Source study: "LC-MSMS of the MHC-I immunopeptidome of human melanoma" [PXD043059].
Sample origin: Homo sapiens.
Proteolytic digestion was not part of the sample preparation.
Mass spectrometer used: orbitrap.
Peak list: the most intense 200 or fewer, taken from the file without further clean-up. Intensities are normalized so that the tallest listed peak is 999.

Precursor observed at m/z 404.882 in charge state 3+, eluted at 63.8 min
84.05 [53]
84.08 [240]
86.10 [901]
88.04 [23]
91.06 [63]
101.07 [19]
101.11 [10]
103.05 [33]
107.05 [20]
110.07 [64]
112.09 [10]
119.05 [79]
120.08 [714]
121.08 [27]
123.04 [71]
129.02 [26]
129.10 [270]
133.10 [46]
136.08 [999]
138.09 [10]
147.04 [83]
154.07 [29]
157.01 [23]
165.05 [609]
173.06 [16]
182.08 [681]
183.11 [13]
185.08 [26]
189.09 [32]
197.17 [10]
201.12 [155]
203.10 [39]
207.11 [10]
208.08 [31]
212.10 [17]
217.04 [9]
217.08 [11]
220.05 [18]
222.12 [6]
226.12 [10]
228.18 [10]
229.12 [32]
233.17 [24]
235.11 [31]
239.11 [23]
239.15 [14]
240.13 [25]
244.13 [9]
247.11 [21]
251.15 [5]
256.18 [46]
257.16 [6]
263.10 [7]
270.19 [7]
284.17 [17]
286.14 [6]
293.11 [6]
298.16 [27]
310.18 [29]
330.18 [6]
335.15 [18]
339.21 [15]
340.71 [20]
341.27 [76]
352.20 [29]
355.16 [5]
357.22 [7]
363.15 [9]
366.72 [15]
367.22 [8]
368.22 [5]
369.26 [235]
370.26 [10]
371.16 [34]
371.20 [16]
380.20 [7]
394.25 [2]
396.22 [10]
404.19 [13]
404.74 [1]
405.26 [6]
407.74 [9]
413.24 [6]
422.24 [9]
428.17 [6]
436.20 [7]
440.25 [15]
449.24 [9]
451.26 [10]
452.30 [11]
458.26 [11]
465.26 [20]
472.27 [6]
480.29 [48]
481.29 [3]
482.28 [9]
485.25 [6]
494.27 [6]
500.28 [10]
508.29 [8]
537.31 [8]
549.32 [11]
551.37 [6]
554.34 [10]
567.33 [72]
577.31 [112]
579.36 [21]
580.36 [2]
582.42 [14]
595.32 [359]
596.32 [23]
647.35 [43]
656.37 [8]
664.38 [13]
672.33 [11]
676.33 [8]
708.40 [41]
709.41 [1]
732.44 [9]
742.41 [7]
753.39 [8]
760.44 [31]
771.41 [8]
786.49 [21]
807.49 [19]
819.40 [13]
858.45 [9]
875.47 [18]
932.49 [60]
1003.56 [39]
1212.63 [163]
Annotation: 84.05 = Q-NH3 immonium; 84.08 = K-NH3 immonium; 86.10 = L/I immonium; 88.04 = D immonium; 101.07 = Q immonium; 101.11 = a(1); 120.08 = F immonium; 121.08 = F immonium isotope; 136.08 = Y immonium; 173.06 = internal DG; 182.08 = y(1); 201.12 = internal LD-CO; 229.12 = internal LD; 235.11 = internal DF-CO; 239.15 = b(2)-H2O; 240.13 = b(2)-NH3; 244.13 = internal KD; 257.16 = b(2); 263.10 = internal DF; 286.14 = internal LDG; 482.28 = b(4)-H2O; 500.28 = b(4); 647.35 = b(5); 760.44 = b(6); 875.47 = b(7); 932.49 = b(8); 1212.63 = precursor
Best hit: KQKDFLDGVY
Estimated confidence: 0.99
Molecular formula: C56H85N13O17 | Monoisotopic mass: 1211.6186 Da | Cleavages seen: 7 of 9 | Source protein: Filamin-B (FLNB, O75369) | Order taken from the database: K1-Q2, K3-D4